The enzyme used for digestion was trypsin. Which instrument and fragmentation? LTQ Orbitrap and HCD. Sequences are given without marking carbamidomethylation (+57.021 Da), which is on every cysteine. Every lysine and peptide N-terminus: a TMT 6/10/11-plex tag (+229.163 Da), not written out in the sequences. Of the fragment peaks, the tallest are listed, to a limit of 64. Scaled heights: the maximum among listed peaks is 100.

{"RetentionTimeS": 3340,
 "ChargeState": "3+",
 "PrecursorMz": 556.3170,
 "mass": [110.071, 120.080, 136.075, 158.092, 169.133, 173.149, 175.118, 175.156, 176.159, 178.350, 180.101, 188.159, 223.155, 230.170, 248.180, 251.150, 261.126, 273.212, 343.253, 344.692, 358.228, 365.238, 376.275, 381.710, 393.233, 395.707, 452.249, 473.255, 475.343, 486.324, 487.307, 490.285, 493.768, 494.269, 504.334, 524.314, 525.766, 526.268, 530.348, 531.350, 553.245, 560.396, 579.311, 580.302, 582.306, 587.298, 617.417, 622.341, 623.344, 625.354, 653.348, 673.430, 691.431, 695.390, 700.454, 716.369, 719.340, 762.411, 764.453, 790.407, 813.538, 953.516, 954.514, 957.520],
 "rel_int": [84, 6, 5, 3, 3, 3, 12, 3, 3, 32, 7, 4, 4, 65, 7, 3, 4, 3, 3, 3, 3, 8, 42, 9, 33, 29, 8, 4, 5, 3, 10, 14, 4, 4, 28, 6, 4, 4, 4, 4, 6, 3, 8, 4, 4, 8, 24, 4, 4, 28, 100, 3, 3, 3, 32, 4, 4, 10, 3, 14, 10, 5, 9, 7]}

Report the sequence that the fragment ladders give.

Precursor record: m/z 556.3170 | charge 3+ | neutral mass 1665.929 Da.

y-ion series, C-terminus onward, starting at 19.018 (water plus a proton):
y1 376.275: +357.257 = K(+229.16)
y2 504.334: +128.059 = Q
y3 617.417: +113.083 = L/I
y4 764.453: +147.036 = M(+15.99)
What remains between the final y ion and the whole peptide (MH+)? 902.48 = residues left unassigned

With a proton (1.007) as the starting point, the b ladder from the N-terminus reads:
b1 393.233: +392.226 = Y with the terminal +229.16
b2 490.285: +97.052 = P
b3 653.348: +163.063 = Y
b4 790.407: +137.059 = H

The complement of y 764.453 lies 113.08 from b 790.407: L/I

The matching sequence is YPYHLM[+15.9949]LQK, which has a calculated mass of 1665.932 Da. Telling L from I takes more than these masses.

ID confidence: 99%
Ion assignments: b3 653.348; Imm-H 110.071; tag ion 230.170; y1 376.275; b1 393.233; y4-CH4SO 700.454; b4^2 395.707; a3 625.354; y2 504.334; y3 617.417; b4 790.407; b2 490.285; y2-NH3 487.307; a4 762.411; y5-CH4SO 813.538; b5^2 452.249; a1 365.238; Imm-Y 136.075; LM[+15.9949] internal 261.126; HL-CO internal 223.155; b7^2 582.306; b6^2+i 526.268; b6^2 525.766; HL internal 251.150; y2-H2O 486.324; y4 764.453